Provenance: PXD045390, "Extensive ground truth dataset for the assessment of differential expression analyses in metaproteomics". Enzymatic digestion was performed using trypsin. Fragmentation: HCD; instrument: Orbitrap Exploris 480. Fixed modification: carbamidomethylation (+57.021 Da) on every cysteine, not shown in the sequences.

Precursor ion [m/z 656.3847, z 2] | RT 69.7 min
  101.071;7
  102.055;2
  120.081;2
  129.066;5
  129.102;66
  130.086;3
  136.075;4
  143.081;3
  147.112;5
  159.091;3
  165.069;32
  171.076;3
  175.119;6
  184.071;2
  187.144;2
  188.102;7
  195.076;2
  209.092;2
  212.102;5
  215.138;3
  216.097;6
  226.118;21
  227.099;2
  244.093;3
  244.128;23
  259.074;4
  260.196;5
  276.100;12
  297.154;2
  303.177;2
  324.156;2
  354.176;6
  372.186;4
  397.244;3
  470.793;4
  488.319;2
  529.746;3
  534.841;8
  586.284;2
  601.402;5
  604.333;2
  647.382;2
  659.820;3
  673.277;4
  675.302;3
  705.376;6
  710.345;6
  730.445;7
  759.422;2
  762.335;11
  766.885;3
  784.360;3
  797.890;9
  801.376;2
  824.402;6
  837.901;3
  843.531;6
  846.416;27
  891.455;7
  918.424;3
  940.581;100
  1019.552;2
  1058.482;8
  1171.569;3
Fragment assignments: 101.071 [a2] | 102.055 [imm E] | 129.066 [b2] | 175.119 [y1] | 216.097 [a3] | 244.093 [b3] | 354.176 [b4-H2O] | 372.186 [b4] | 470.793 [y8++] | 488.319 [y4] | 534.841 [y9++] | 601.402 [y5] | 647.382 [prec-H2O++] | 730.445 [y6] | 843.531 [y7] | 940.581 [y8]
Sequence: GADKPIELTIVR
How sure: confident
Modifications: none
Formula: C58H102N16O18
Mass error: -0.7 ppm
Share of listed intensity explained: 34%
Likely also present: M[+15.9949]QPPEAYDKWTTNELK, 3+, precursor 656.31. Ions: 147.112 [y1] | 260.196 [y2] | 276.100 [b2] | 604.333 [y5] | 705.376 [y6] | 891.455 [y7] | 1019.552 [y8]